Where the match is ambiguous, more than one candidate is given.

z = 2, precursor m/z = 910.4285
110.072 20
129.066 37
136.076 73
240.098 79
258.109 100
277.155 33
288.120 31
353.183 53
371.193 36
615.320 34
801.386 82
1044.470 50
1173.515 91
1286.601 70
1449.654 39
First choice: EQLYLEQDGEAGPQSR 0.90
Theoretical neutral mass: 1818.8384 Da
Mass error: +2.2 ppm
Explained intensity: 94%
Bonds covered: 7 of 15
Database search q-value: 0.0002
Protein: Drebrin-like protein (DBNL, A0A5F5PJ10)
Residues: 357-372
Organism: Equus caballus
Observed mass: 1818.842 Da
Fragment assignments:
129.066 → AG internal
136.076 → immonium Y
240.098 → b2-H2O
258.109 → b2
277.155 → LY internal
353.183 → b3-H2O
371.193 → b3
615.320 → y6
801.386 → y8
1044.470 → y10
1173.515 → y11
1286.601 → y12
1449.654 → y13

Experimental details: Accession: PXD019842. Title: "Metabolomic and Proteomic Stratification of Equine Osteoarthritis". Species: Equus caballus. Sample details: material: synovial fluid; extract: ProteoMiner depleted. Enzyme: trypsin. Acquired on Q Exactive.